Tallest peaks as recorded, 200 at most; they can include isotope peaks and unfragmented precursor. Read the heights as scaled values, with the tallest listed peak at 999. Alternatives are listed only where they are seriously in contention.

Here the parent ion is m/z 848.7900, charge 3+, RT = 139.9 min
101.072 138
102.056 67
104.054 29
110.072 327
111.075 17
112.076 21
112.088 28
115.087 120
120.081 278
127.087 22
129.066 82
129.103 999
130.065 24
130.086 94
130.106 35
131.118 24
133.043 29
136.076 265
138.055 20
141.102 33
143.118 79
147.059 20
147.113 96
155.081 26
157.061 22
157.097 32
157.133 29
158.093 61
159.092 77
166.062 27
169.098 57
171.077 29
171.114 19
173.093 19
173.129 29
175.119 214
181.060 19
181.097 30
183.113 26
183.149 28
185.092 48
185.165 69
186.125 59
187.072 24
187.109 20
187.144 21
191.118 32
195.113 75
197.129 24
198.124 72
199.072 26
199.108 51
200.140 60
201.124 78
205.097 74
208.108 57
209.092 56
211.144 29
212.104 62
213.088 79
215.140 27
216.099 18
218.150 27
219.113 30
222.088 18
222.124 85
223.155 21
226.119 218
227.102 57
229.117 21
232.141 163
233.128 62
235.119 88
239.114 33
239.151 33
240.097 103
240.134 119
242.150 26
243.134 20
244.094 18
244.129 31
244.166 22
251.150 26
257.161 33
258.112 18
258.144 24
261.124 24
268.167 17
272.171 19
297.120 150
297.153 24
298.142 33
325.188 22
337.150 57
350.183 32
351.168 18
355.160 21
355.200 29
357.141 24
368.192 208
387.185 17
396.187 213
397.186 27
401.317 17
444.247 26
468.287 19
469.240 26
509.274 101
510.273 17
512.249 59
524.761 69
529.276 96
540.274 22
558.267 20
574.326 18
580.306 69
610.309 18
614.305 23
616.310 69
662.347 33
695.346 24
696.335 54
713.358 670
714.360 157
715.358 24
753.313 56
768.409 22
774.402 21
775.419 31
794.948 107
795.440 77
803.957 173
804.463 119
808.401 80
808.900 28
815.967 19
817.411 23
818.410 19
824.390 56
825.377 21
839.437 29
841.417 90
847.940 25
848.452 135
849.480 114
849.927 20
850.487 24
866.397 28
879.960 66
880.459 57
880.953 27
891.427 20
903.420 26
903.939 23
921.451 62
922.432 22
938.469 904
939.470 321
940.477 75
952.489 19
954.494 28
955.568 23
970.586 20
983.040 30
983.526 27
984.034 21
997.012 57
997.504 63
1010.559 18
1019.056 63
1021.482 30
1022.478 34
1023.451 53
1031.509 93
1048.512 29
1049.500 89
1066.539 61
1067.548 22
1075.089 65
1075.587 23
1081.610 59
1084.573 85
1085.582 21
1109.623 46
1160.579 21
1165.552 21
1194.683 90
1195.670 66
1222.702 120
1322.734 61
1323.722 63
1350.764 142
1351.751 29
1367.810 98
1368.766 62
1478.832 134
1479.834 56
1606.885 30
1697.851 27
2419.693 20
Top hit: (-17.03)-QQGVLALRPYLQKQPQPSPAEGR (90%)
Formula: C113H182N34O33
Mass error: -5.0 ppm
Bond coverage: 17 of 22
What each peak is:
  175.119 y1 +R
  232.141 y2 +G
  181.097 y3++ +E
  529.276 y5 +PA
  616.310 y6 +S
  713.358 y7 +P
  841.417 y8 +Q
  938.469 y9 +P
  1066.539 y10 +Q
  983.040 y17++
  1075.089 y19++ +LA
  240.097 b2 +(-17.03)-QQ
  297.120 b3 +G
  396.187 b4 +V
  509.274 b5 +L
  580.306 b6 +A
  1109.623 b10
  1222.702 b11 +L
  1350.764 b12 +Q
  1478.832 b13 +K
  1606.885 b14 +Q
  803.957 b14++
  158.093 y1-NH3
  512.249 y5-NH3
  695.346 y7-H2O
  696.335 y7-NH3
  824.390 y8-NH3
  921.451 y9-NH3
  1048.512 y10-H2O
  1049.500 y10-NH3
  524.761 y10-H2O++
  839.437 y15-H2O++
  222.088 b2-H2O
  794.948 b14-H2O++
  795.440 b14-NH3++
  212.104 a2
  368.192 a4
  1081.610 a10
  129.103 internal-GV-CO
  141.102 internal-PA-CO
  157.097 internal-GV
  169.098 internal-PA
  185.092 internal-PS
  187.072 internal-EG
  198.124 internal-QP-CO
  226.119 internal-QP
  233.128 internal-PY-CO
  242.150 internal-LQ
  257.161 internal-QK
  261.124 internal-PY
  298.142 internal-PAE
  355.160 internal-PAEG
  101.072 imm Q
  102.056 imm E
  112.088 imm R-NH3
  136.076 imm Y
  130.106 internal-GV-CO isotope
  510.273 b5 isotope
  714.360 y7 isotope
  715.358 y7 2nd isotope
  804.463 b14++ isotope
  939.470 y9 isotope
  940.477 y9 2nd isotope
  1067.548 y10 isotope
  1075.587 y19++ isotope
  1479.834 b13 isotope

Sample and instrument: The origin of the sample is Homo sapiens. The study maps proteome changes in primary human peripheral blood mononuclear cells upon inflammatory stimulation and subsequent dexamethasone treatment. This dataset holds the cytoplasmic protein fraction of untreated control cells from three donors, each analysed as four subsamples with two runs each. Sample conditions: material: peripheral blood mononuclear cells; treatment: untreated control; extract: cytoplasmic proteins; method: LC-MS/MS, Q Exactive. Peptides were produced with trypsin as the protease. Fragmentation used: HCD.